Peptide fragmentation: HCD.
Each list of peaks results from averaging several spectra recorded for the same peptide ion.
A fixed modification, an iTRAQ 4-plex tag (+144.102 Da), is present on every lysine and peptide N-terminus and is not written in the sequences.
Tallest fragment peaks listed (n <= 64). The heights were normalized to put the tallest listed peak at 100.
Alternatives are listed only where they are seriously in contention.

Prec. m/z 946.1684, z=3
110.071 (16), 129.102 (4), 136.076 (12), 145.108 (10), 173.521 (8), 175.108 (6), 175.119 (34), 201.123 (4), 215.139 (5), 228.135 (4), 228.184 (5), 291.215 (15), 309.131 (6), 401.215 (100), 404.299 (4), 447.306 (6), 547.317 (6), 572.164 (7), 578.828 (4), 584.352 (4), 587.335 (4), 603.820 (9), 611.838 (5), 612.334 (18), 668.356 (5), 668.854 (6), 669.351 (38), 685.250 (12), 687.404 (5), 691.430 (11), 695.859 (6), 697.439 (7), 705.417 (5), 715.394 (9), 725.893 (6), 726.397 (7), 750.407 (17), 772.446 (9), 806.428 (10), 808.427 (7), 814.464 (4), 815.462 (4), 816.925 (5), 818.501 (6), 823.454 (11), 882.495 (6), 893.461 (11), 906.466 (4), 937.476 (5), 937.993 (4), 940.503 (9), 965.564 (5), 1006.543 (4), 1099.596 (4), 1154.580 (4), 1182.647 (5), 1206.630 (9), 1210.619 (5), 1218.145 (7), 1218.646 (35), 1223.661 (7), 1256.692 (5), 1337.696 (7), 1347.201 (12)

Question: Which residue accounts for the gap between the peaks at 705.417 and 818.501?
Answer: Taking the difference yields 113.084, in agreement with leucine or isoleucine (L/I), residue mass 113.084.

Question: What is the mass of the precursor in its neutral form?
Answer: 2835.483 Da; that is (m/z − 1.00728) times 3.

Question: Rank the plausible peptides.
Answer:
  KNSSIFQEDLYPPIIMRDPER | 99%

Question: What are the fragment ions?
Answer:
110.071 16 n/a
129.102 4 n/a
136.076 12 immonium Y
145.108 10 tag ion
173.521 8 n/a
175.108 6 n/a
175.119 34 y1
201.123 4 int. SI
215.139 5 n/a
228.135 4 n/a
228.184 5 n/a
291.215 15 n/a
309.131 6 n/a
401.215 100 y3
404.299 4 n/a
447.306 6 n/a
547.317 6 b7(2+)
572.164 7 n/a
578.828 4 n/a
584.352 4 n/a
587.335 4 n/a
603.820 9 y10-NH3(2+)
611.838 5 b8(2+)
612.334 18 y10(2+)
668.356 5 n/a
668.854 6 n/a
669.351 38 b9(2+)
685.250 12 n/a
687.404 5 b4-H2O
691.430 11 n/a
695.859 6 n/a
697.439 7 n/a
705.417 5 b4
715.394 9 n/a
725.893 6 b10(2+)
726.397 7 int. PIIMRD
750.407 17 y12(2+)
772.446 9 n/a
806.428 10 n/a
808.427 7 n/a
814.464 4 n/a
815.462 4 n/a
816.925 5 n/a
818.501 6 b5
823.454 11 n/a
882.495 6 n/a
893.461 11 n/a
906.466 4 n/a
937.476 5 n/a
937.993 4 n/a
940.503 9 p-NH3(3+)
965.564 5 b6
1006.543 4 n/a
1099.596 4 n/a
1154.580 4 n/a
1182.647 5 n/a
1206.630 9 y10-NH3
1210.619 5 n/a
1218.145 7 n/a
1218.646 35 b18(2+)
1223.661 7 y10
1256.692 5 n/a
1337.696 7 b9
1347.201 12 n/a

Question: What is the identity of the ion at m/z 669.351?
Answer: Identity of m/z 669.351: b9(2+) - the first 9 residues (KNSSIFQED), charge 2+.

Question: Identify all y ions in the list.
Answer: y1, y3, y10 and y12.

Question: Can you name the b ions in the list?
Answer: b4, b5, b6, b7, b8, b9, b10 and b18.